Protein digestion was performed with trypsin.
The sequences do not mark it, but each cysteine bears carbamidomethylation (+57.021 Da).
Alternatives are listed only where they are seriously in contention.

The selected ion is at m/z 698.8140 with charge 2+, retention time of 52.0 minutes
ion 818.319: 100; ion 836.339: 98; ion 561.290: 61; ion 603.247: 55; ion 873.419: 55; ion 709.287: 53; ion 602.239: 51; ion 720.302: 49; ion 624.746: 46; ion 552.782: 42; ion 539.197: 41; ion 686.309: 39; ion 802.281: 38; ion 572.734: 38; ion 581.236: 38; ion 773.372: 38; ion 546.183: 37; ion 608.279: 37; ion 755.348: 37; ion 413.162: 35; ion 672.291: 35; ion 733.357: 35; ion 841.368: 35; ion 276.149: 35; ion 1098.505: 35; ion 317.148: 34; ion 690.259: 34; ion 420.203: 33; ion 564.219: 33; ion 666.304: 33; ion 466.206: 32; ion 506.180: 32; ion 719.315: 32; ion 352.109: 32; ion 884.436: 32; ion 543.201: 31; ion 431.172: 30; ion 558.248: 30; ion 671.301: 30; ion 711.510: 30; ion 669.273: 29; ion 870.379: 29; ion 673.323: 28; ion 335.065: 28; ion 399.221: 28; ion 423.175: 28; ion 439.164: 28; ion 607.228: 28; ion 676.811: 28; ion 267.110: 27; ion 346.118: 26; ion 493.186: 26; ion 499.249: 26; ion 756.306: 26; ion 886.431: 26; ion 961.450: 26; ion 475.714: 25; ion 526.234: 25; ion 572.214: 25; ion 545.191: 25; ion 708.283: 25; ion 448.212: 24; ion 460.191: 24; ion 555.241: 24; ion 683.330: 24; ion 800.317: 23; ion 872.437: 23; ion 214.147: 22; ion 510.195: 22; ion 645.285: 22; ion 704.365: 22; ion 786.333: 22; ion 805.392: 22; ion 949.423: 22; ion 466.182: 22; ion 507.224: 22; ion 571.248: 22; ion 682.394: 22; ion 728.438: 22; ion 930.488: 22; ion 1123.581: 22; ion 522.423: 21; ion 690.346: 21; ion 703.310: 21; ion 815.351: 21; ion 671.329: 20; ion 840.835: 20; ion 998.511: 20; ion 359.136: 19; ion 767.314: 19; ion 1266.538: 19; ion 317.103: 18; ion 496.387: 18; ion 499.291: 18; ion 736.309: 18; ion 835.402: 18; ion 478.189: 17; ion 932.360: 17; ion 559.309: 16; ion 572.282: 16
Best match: TEDFNTQLNDSL (confident, 99%)
Explained intensity: 19%
Peptide ends: one end was not made by the enzyme
Peak annotations: 448.212 y4, 561.290 y5, 346.118 b3, 493.186 b4, 607.228 b5, 708.283 b6, 836.339 b7, 949.423 b8, 431.172 y4-NH3, 671.329 y6-H2O, 773.372 y7-NH3, 886.431 y8-H2O, 690.259 b6-H2O, 818.319 b7-H2O